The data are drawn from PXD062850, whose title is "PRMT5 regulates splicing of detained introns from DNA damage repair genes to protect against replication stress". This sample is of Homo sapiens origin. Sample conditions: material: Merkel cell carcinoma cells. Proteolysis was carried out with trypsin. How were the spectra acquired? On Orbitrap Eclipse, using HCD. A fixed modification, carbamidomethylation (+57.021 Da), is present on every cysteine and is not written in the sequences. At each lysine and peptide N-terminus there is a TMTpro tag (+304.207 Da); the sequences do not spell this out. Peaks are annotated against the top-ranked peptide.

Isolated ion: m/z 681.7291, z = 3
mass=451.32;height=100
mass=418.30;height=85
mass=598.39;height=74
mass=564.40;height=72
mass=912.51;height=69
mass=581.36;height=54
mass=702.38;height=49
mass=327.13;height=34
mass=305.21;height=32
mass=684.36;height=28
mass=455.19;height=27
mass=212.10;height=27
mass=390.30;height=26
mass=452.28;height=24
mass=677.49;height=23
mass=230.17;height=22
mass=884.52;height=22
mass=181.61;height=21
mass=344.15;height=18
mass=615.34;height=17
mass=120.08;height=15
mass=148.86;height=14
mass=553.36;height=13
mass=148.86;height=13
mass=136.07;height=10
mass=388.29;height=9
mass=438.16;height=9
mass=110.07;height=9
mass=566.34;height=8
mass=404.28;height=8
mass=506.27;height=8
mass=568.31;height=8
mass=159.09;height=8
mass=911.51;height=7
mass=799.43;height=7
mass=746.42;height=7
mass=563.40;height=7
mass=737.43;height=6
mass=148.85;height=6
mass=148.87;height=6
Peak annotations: F immonium 120.08; Y immonium 136.07; internal-PN 212.10; tag ion 305.21; internal-PND 327.13; y1 451.32; b1 452.28; internal-PNDQ 455.19; y2 564.40; y7^2 566.34; b2 615.34; y3 677.49; b3-18 684.36; b3 702.38; b4 799.43; a5 884.52; b5 912.51
Peptide candidates:
- FYSPLPNDQLLK, probability 0.99
Mods: only the fixed ones
Elemental formula: C84[13C]14H153N17[15N]4O25
Calculated mass: 2042.1698 Da
Explained intensity: 56%
Bond coverage: 8 of 11
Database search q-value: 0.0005